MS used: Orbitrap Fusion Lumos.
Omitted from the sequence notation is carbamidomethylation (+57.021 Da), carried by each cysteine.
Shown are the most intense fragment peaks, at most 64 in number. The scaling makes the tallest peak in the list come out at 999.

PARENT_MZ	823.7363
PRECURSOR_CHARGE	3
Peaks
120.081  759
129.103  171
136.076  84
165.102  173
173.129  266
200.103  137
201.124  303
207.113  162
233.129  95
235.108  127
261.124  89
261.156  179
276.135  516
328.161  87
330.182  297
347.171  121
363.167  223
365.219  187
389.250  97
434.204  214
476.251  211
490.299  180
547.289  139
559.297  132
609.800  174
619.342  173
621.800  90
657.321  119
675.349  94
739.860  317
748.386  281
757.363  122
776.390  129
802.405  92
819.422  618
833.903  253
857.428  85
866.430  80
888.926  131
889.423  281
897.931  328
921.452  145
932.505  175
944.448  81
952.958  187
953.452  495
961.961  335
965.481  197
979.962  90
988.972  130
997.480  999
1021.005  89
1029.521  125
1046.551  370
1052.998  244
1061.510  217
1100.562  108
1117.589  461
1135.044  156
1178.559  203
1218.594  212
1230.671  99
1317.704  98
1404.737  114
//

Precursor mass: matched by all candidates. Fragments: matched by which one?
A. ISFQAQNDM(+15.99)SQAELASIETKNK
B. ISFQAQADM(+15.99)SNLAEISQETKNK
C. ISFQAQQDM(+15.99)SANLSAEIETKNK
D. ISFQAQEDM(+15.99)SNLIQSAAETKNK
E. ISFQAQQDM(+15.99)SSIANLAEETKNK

The answer is E. b and y ion matches: 14 for A, 14 for B, 19 for C, 14 for D and 25 for E.

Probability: 99%
Labelled peaks:
m/z 261.156: y_2
m/z 389.250: y_3
m/z 490.299: y_4
m/z 619.342: y_5
m/z 748.386: y_6
m/z 819.422: y_7
m/z 932.505: y_8
m/z 1046.551: y_9
m/z 1117.589: y_10
m/z 559.297: y_10²⁺
m/z 1230.671: y_11
m/z 1317.704: y_12
m/z 1404.737: y_13
m/z 776.390: y_14²⁺
m/z 833.903: y_15²⁺
m/z 897.931: y_16²⁺
m/z 961.961: y_17²⁺
m/z 997.480: y_18²⁺
m/z 1061.510: y_19²⁺
m/z 1135.044: y_20²⁺
m/z 1178.559: y_21²⁺
m/z 201.124: b_2
m/z 476.251: b_4
m/z 547.289: b_5
m/z 675.349: b_6
m/z 129.103: y_1-H2O
m/z 1029.521: y_9-NH3
m/z 1100.562: y_10-NH3
m/z 888.926: y_16-H2O²⁺
m/z 889.423: y_16-NH3²⁺
m/z 952.958: y_17-H2O²⁺
m/z 953.452: y_17-NH3²⁺
m/z 965.481: y_18-CH4SO²⁺
m/z 988.972: y_18-NH3²⁺
m/z 1052.998: y_19-NH3²⁺
m/z 330.182: b_3-H2O
m/z 173.129: a_2
m/z 802.405: precursor-CH4SO³⁺
m/z 200.103: int. QA
m/z 207.113: int. SF-CO
m/z 235.108: int. SF
m/z 276.135: int. FQ
m/z 328.161: int. QAQ
m/z 347.171: int. FQA
m/z 363.167: int. SFQ
m/z 434.204: int. SFQA
m/z 120.081: imm F